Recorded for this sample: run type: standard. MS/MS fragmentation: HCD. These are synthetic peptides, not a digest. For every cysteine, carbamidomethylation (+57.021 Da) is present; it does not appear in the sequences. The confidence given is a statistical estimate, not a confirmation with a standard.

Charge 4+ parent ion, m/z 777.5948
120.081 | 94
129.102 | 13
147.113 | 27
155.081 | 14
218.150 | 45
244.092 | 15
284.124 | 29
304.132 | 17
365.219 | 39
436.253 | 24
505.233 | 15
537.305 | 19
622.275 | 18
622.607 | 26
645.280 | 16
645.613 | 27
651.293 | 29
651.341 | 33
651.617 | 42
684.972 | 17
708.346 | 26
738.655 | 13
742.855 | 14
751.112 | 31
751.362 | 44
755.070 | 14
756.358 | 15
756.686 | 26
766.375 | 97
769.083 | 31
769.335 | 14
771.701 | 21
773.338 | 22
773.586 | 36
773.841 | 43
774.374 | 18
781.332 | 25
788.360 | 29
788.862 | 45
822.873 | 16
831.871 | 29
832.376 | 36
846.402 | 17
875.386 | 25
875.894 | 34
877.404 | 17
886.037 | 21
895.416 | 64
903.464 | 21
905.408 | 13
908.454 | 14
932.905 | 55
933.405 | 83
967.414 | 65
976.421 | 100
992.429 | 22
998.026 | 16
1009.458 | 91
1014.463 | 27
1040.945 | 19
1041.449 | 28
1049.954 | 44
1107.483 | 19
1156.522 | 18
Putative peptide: GPELGWGHPRGGDVCSSDSFNEDNTAFAK
Posterior probability: 99%
Modified residues: only the fixed ones; Monoisotopic mass: 3106.3475 Da; Stretches of unproven order: G1-P2, L4-V14
Assignments: 120.081 (Imm-F), 129.102 (y1-H2O), 147.113 (y1), 155.081 (b2), 218.150 (y2), 244.092 (internal NE), 284.124 (b3), 365.219 (y3), 436.253 (y4), 505.233 (y9²⁺), 537.305 (y5), 622.275 (y11²⁺), 651.293 (b19³⁺), 651.341 (y6), 708.346 (b14²⁺), 766.375 (y7), 773.338 (parent-NH3⁴⁺), 773.586 (parent-NH3⁴⁺+i), 773.841 (parent-NH3⁴⁺+2i), 781.332 (b22³⁺), 788.360 (b15²⁺), 788.862 (b15²⁺+i), 822.873 (b16-H2O²⁺), 831.871 (b16²⁺), 832.376 (b16²⁺+i), 875.386 (b17²⁺), 875.894 (b17²⁺+i), 877.404 (y8-H2O), 895.416 (y8), 932.905 (b18²⁺), 933.405 (b18²⁺+i), 967.414 (b19-H2O²⁺), 976.421 (b19²⁺), 992.429 (y9-NH3), 1009.458 (y9), 1040.945 (b20-H2O²⁺), 1041.449 (b20-NH3²⁺), 1049.954 (b20²⁺), 1156.522 (y10)